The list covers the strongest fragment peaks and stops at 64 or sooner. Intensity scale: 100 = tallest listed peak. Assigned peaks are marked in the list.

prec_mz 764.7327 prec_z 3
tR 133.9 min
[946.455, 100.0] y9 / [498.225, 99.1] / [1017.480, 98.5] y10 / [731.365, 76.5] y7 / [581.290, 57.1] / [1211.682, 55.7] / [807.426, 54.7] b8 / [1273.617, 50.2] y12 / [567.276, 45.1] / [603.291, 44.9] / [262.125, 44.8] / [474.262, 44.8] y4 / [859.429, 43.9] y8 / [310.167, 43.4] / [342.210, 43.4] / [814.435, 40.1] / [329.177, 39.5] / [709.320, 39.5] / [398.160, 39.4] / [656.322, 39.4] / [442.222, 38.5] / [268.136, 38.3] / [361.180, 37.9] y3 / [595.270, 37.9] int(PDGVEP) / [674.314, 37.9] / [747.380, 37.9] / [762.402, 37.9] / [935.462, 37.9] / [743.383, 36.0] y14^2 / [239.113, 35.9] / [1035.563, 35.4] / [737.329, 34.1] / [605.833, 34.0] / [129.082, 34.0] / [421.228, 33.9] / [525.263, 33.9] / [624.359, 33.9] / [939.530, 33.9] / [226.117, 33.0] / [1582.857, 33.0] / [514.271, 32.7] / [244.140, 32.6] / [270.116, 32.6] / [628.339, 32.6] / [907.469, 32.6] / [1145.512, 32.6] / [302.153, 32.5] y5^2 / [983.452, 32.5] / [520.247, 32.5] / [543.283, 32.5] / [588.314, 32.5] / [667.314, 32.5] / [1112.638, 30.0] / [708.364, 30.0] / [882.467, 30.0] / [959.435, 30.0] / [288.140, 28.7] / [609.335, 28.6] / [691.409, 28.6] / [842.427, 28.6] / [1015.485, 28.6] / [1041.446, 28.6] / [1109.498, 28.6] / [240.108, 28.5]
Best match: IVPDGVEPIVQQASQGAELGER [very likely, 90%]
Elemental formula: C98H162N28O35
Theoretical neutral mass: 2291.1757 Da
Error: +0.2 ppm

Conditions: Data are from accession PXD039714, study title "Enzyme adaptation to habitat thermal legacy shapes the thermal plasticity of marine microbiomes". Enzyme: trypsin. The experiment used TripleTOF 5600 as its mass spectrometer.